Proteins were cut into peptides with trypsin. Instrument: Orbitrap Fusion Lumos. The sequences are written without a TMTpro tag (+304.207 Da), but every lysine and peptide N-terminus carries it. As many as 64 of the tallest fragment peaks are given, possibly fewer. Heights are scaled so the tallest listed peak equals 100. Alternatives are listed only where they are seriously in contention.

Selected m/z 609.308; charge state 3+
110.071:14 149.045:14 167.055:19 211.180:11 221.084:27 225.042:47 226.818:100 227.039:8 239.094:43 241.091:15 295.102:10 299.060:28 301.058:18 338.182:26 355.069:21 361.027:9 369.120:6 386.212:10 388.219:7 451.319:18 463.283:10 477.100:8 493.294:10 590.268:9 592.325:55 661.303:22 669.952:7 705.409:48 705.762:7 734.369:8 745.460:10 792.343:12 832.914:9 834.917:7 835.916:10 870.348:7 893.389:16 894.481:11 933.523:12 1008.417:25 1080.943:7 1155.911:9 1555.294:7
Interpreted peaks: 110.071 (imm(H)), 338.182 (y2), 463.283 (b2), 590.268 (y4), 592.325 (b3), 661.303 (y5), 705.409 (b4), 792.343 (y6), 893.389 (y7), 933.523 (b6), 1008.417 (y8)
Candidate peptides: {"SAELLDTMAHDYR": "99%"}
PTMs: only the fixed ones; Calculated monoisotopic mass: 1824.9001 Da; Matched intensity: 32%; Observed mass: 1824.902 Da; Stretches of unproven order: S1-A2, H10-D11, Y12-R13